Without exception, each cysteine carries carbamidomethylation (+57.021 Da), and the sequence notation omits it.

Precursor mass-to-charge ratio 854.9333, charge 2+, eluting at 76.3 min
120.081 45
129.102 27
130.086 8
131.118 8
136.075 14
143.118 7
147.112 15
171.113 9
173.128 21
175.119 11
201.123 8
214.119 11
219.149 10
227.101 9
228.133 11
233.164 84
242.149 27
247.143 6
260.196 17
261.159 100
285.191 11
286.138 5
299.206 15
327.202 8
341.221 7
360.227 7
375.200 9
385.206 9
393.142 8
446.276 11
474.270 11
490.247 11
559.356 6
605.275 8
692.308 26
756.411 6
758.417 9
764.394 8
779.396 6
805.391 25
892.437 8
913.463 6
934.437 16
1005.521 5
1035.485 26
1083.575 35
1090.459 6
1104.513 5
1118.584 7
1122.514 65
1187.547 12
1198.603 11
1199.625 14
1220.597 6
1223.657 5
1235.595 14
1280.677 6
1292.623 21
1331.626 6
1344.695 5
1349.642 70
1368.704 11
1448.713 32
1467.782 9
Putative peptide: IFVGGLSTELSDDDIK
How sure: almost certain
Theoretical neutral mass: 1707.8567 Da | Precursor error: -2.7 ppm | Protein's organism: Nasonia vitripennis | Precursor neutral mass: 1707.852 Da
Marked peaks:
147.112: y1
260.196: y2
490.247: y4
605.275: y5
692.308: y6
805.391: y7
934.437: y8
1035.485: y9
1122.514: y10
1235.595: y11
1292.623: y12
1349.642: y13
1448.713: y14
261.159: b2
360.227: b3
474.270: b5
129.102: y1-H2O
130.086: y1-NH3
1104.513: y10-H2O
1331.626: y13-H2O
233.164: a2
446.276: a5
143.118: internal GL-CO
171.113: internal GL
173.128: internal LS-CO
201.123: internal LS
214.119: internal VGG
219.149: internal FV-CO
228.133: internal GGL
247.143: internal FV
327.202: internal VGGL
120.081: immonium F

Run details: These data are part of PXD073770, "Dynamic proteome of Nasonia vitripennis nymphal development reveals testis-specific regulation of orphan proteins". Organism of origin: Nasonia vitripennis. The sample was digested using trypsin. Acquisition instrument: Q Exactive HF.